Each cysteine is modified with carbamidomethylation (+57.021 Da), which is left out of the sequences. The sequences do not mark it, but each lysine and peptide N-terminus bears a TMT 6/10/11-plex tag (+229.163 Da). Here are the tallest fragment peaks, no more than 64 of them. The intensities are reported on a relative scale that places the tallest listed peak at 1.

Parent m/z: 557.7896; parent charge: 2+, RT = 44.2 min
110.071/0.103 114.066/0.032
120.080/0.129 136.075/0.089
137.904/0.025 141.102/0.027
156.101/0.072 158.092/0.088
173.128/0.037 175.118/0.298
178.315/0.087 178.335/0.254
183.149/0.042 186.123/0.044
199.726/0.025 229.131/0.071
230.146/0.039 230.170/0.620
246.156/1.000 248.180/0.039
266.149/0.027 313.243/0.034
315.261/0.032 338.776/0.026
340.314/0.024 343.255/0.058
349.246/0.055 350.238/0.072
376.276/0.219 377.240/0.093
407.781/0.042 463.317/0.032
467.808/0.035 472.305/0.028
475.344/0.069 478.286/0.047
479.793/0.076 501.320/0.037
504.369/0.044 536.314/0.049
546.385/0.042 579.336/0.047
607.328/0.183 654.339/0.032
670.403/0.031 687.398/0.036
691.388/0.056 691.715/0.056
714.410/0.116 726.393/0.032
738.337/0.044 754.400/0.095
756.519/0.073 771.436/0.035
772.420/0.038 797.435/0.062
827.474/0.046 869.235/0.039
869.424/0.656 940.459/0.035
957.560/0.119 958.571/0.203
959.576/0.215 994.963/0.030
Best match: FTEFDAR
Estimated probability: 98%
PTMs: only the fixed ones
Molecular formula: C48[13C]4H76N11[15N]O15
Explained intensity: 53%
Cleavages seen: 6 of 6
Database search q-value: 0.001
Precursor neutral mass: 1113.565 Da
Residues whose order the peaks leave open: none
Assigned peaks: imm(F) 120.080; y1-NH3 158.092; y1 175.118; y2-NH3 229.131; whole tag 230.170; y2 246.156; a1 349.246; b1 377.240; b2 478.286; a3 579.336; b3 607.328; y6 738.337; b4 754.400; b5 869.424; b6 940.459

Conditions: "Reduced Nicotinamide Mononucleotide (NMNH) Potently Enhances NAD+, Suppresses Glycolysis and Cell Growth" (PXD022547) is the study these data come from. Biological source: Homo sapiens. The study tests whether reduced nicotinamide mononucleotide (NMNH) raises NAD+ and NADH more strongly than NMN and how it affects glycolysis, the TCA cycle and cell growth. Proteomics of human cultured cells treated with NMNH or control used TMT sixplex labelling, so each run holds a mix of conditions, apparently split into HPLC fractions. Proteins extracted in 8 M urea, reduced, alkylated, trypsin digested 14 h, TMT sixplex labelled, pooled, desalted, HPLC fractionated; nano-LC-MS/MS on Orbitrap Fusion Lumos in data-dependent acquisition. Experimental condition: material: cultured cells. Enzymatic digestion was performed using trypsin. The mass spectrometer used was Orbitrap Fusion Lumos, with HCD as the fragmentation method.